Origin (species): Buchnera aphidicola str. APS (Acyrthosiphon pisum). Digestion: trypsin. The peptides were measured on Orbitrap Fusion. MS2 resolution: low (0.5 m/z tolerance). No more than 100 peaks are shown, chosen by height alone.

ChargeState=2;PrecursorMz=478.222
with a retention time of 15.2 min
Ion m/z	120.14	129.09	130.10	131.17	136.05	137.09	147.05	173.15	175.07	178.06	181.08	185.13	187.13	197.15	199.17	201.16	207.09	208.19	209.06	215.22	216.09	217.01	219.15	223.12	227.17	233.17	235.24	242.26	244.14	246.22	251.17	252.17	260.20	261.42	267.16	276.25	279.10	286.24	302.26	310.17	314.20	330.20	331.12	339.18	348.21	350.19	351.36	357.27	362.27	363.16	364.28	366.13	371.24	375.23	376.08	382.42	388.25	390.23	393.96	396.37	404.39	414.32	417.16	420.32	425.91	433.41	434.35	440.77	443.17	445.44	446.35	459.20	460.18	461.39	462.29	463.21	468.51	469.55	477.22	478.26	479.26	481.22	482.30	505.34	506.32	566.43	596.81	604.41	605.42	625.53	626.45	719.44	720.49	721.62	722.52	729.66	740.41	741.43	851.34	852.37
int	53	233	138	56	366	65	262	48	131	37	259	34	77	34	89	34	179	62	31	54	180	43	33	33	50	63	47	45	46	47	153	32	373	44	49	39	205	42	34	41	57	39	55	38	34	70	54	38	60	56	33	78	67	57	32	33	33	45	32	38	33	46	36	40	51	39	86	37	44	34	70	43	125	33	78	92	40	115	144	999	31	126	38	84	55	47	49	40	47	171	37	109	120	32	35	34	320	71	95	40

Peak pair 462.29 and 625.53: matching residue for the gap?
Delta = 163.24; match: tyrosine (Y) (residue mass 163.06).

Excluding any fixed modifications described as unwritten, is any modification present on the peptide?
No reportable modification.

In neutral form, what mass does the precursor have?
Using (m/z − 1.00728) × 2, the mass is 954.429 Da.

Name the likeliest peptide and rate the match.
SQDYSDIK (almost certain, 99%)

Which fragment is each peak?
147.05 = y1 +K, 260.20 = y2 +I, 375.23 = y3 +D, 462.29 = y4 +S, 625.53 = y5 +Y, 740.41 = y6 +D, 216.09 = b2 +SQ, 331.12 = b3 +D, 129.09 = y1-18, 199.17 = b2-17, 314.20 = b3-17, 469.55 = parent-18^2+, 136.05 = imm(Y), 626.45 = y5 isotope, 741.43 = y6 isotope

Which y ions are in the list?
y1, y2, y3, y4, y5 and y6.